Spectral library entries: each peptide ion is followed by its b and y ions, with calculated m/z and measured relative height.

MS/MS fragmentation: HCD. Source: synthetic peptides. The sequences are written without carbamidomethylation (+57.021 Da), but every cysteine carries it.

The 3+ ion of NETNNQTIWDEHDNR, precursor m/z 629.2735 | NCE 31
145.085 1 y2^2
175.119 5 y1
244.093 37 b2
271.128 6 y4^2
289.162 60 y2
335.649 9 y5^2
345.140 9 b3
393.162 8 y6^2
404.189 15 y3
486.202 35 y7^2
541.248 29 y4
542.744 15 y8^2
573.226 2 b5
593.268 15 y9^2
657.297 7 y10^2
670.290 32 y5
714.319 16 y11^2
771.340 14 y12^2
785.317 53 y6
821.864 21 y13^2
971.397 100 y7
1084.481 32 y8
1185.528 29 y9
1313.587 3 y10
1427.630 2 y11

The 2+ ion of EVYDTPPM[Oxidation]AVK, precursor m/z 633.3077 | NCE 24
147.113 7 y1
229.118 31 b2
246.181 2 y2
317.218 4 y3
329.683 2 y6^2
380.207 5 y7^2
392.182 4 b3
437.721 1 y8^2
464.254 1 y4
507.209 5 b4
519.252 14 y9^2
561.307 9 y5
568.786 1 y10^2
608.256 10 b5
658.359 100 y6
705.309 1 b6
759.407 34 y7
874.434 33 y8
949.397 1 b8
1037.497 49 y9
1119.503 2 b10
1136.566 1 y10

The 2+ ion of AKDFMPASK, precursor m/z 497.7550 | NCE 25
147.113 5 y1
200.139 41 b2
234.145 7 y2
305.182 2 y3
315.166 14 b3
345.668 1 b6^2
381.186 1 b7^2
402.235 35 y4
424.702 1 b8^2
462.235 37 b4
462.236 37 y8^2
533.275 11 y5
593.275 8 b5
680.344 21 y6
690.328 1 b6
761.365 3 b7
795.371 100 y7
848.397 3 b8
923.466 1 y8

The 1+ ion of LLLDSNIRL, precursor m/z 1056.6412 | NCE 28
227.175 2 b2
288.203 3 y2
602.362 100 y5
656.361 8 b6
717.389 4 y6
769.445 6 b7
925.547 15 b8
943.557 84 y8

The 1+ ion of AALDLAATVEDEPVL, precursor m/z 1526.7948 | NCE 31
143.081 7 b2
231.170 6 y2
256.166 19 b3
328.223 56 y3
371.193 96 b4
457.266 6 y4
484.277 67 b5
555.314 100 b6
626.351 62 b7
727.398 39 b8
826.467 10 b9
955.509 9 b10
1070.536 5 b11

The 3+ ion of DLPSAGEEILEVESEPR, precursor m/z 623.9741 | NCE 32
175.119 36 y1
229.118 32 b2
272.172 91 y2
401.214 5 y3
488.246 11 y4
541.262 6 b6
617.289 100 y5
716.357 97 y6
799.347 12 b8
821.402 44 y15^2
845.400 86 y7
912.431 8 b9
958.484 40 y8
1025.515 9 b10
1071.568 11 y9
1200.611 9 y10
1386.675 7 y12
1457.712 5 y13

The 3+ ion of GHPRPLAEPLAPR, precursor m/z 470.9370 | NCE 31
175.119 2 y1
195.088 30 b2
272.172 3 y2
277.176 6 y5^2
329.693 1 b6^2
343.209 4 y3
365.211 1 b7^2
429.733 3 b8^2
448.242 1 b4
456.293 3 y4
478.259 1 b9^2
482.285 1 y9^2
553.346 15 y5
560.335 1 y10^2
608.862 100 y11^2
658.378 1 b6
682.388 1 y6
729.415 2 b7
753.425 1 y7
858.458 4 b8
963.562 4 y9